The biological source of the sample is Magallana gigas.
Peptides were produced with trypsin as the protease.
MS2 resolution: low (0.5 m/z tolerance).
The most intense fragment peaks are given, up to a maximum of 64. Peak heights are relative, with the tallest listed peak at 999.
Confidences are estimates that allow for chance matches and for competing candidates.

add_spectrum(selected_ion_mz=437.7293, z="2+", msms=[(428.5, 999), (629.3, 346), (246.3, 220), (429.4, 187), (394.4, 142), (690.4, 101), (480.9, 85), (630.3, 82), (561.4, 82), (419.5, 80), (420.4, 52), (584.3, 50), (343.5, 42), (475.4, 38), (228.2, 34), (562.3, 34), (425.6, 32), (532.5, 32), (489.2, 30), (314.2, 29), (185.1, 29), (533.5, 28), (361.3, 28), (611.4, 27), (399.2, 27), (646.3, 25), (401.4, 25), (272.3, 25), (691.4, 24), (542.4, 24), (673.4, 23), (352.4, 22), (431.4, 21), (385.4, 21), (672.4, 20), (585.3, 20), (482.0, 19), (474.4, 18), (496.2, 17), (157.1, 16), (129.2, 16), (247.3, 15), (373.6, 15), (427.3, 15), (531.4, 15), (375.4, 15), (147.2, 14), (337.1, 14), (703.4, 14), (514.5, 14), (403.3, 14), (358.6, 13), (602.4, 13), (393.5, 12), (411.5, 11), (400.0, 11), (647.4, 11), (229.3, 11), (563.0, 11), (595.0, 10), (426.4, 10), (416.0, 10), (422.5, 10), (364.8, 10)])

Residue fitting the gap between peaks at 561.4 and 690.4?
That is a gap of 129.0, so it matches glutamate (E) (residue mass 129.0).

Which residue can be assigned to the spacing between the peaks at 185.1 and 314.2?
Delta = 129.1; match: glutamate (E) (residue mass 129.0).

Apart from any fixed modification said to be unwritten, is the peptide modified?
Negative.

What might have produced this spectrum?
SPESIDVK
ID confidence: very high

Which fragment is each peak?
b2 185.1, y2-H2O 228.2, y2 246.3, b3 314.2, y3 361.3, y7(2+) 394.4, b4 401.4, parent-H2O(2+) 428.5, y5 561.4, y5 M+1 562.3, b6-H2O 611.4, b6 629.3, b6 M+1 630.3, y6-H2O 672.4, y6-NH3 673.4, y6 690.4, y6 M+1 691.4

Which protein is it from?
Neutral and basic amino acid transport protein rBAT (CGI_10008705, K1PSG6), residues 19 to 26; it is shared, with other genes numbering 2.

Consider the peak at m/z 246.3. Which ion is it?
The ion at m/z 246.3 is y2, corresponding to the last 2 residues (VK), charge 1+.

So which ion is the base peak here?
m/z 428.5 corresponds to parent-H2O(2+), i.e. the whole peptide after loss of water.

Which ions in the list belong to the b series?
b2, b3, b4 and b6.